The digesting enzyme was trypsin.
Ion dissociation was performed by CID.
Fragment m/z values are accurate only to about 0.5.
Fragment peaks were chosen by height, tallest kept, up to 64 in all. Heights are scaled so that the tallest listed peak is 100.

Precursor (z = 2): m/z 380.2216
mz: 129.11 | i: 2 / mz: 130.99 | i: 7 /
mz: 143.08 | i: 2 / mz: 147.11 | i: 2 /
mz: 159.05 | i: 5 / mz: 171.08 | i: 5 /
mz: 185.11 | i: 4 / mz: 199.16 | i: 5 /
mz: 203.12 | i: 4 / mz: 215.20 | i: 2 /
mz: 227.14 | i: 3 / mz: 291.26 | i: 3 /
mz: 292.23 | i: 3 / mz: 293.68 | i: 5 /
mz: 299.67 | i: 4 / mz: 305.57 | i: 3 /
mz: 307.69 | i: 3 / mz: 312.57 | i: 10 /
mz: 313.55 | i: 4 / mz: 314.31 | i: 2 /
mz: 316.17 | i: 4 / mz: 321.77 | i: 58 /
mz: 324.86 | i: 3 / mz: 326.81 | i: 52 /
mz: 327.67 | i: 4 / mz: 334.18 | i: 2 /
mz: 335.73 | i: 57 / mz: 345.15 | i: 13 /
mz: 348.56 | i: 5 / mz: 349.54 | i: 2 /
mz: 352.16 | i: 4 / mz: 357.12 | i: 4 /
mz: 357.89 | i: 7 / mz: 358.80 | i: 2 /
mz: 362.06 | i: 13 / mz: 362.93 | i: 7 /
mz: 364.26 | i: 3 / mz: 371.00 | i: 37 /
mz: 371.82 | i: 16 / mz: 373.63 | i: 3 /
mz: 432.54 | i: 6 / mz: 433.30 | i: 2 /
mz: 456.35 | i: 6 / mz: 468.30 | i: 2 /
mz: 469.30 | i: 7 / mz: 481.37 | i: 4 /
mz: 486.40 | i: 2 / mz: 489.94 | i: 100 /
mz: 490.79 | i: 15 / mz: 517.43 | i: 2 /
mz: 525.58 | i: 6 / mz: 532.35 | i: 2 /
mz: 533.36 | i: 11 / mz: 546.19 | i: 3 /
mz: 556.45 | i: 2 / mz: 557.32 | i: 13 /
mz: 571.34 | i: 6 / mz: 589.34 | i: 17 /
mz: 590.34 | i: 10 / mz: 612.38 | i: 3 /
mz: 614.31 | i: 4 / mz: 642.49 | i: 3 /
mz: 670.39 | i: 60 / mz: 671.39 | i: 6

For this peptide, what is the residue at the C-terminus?
That is alanine (A).

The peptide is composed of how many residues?
Residue count: 7.

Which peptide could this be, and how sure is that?
AVRETLA (confident, 99%)

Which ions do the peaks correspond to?
b6 at 670.39, b6++ or y6-H2O++ at 335.73, p-H2O++ at 371.00, y5 at 589.34, y6++ at 345.15, b5 at 557.32, y5-H2O at 571.34, b4 at 456.35, b2 at 171.08, y2 at 203.12, y2-H2O at 185.11, a2 at 143.08

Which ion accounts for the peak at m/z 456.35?
The peak at m/z 456.35 comes from b4, that is, the first 4 residues (AVRE), charge 1+.